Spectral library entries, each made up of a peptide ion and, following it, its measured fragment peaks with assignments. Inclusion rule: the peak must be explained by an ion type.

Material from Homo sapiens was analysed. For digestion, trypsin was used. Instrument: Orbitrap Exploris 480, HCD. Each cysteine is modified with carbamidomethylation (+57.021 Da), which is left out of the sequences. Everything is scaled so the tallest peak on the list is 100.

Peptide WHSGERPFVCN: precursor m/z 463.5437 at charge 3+
133.044 50 imm(C(cam))
133.062 83 y(1)
159.092 49 imm(W)
276.069 28 y(2)-NH3
293.092 33 y(2)
324.147 100 b(2)
425.706 28 b(7)^2+
490.731 29 b(8)-NH3^2+
499.238 48 b(8)^2+
Estimated probability: 0.99